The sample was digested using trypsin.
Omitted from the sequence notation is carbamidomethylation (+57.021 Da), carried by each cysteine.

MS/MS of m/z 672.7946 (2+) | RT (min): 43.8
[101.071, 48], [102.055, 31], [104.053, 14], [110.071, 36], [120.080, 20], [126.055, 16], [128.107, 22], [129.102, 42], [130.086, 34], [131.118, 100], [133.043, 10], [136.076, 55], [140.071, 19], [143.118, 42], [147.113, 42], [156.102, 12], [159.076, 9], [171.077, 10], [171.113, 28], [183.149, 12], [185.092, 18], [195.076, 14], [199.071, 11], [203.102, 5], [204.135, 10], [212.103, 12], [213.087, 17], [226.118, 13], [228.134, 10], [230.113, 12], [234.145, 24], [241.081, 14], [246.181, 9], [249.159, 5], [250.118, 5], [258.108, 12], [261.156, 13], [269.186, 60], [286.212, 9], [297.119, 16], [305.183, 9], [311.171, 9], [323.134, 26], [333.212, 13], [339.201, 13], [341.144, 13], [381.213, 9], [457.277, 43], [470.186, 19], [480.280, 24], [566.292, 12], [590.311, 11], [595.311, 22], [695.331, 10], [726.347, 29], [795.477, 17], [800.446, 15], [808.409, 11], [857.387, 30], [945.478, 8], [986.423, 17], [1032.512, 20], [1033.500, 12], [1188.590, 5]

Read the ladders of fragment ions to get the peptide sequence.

The precursor ion (m/z 672.7946, charge 2+) has a neutral mass of 1343.575 Da.

y ladder (C-terminus first), start = water + proton (19.018):
y1 147.113: +128.095 = K
y2 246.181: +99.068 = V
y3 333.212: +87.031 = S
y4 480.280: +147.068 = F
y5 595.311: +115.031 = D
y6 726.347: +131.036 = M
y7 857.387: +131.040 = M
y8 986.423: +129.036 = E
The gap from the last y ion to the whole peptide (MH+) is 358.16, which corresponds to a gap (residues unknown)

Together the steps give [358.16 Da]EMMDFSVK, with each open stretch written as its mass.

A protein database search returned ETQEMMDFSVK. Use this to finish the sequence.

Gap 358.16 -> ETQ (358.149)
Whole peptide: calculated 1343.574 Da, measured 1343.575.

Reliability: near certain, 99%
Peak annotations:
147.11	y1 +K
246.18	y2 +V
333.21	y3 +S
480.28	y4 +F
595.31	y5 +D
726.35	y6 +M
857.39	y7 +M
986.42	y8 +E
129.10	y1-18
130.09	y1-17
213.09	b2-18
341.14	b3-18
470.19	b4-18
102.06	a1
203.10	a2
101.07	Q immonium
104.05	M immonium
120.08	F immonium